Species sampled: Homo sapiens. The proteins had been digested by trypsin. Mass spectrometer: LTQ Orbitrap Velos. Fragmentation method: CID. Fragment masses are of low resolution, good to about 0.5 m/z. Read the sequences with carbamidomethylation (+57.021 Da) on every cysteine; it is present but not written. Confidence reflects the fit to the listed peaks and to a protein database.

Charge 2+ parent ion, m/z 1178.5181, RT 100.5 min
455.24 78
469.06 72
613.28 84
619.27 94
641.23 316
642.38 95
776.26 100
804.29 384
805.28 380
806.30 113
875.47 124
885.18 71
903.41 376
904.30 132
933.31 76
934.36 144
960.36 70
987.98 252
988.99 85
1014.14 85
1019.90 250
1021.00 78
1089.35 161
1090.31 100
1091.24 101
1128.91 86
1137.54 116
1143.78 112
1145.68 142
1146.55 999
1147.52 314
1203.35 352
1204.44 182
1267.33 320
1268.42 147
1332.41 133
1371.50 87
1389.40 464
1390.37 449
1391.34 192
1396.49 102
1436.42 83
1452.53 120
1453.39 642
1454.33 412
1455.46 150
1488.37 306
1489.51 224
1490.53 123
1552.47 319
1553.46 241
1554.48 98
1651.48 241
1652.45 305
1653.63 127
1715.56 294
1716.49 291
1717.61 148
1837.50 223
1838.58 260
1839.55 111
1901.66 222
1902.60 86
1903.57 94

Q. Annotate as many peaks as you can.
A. y5 619.27, y8 934.36, y11 1267.33, y12 1396.49, y13 1453.39, y14 1552.47, y15 1715.56, y16 1901.66, y17^2 1019.90, b5 641.23, b6 804.29, b7 903.41, b8 960.36, b9 1089.35, b10 1146.55, y13-NH3 1436.42, b7-H2O 885.18, a5 613.28, a7 875.47, a6 or b13^2 776.26, b5 isotope 642.38, b7 isotope 904.30, b9 isotope 1090.31, b10 isotope 1147.52, y11 isotope 1268.42, y13 isotope 1454.33, y14 isotope 1553.46, y15 isotope 1716.49, y16 isotope 1902.60

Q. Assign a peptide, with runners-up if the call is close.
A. {"AFVHWYVGEGM(ox)EEGEFSEAR(+10)": 0.99}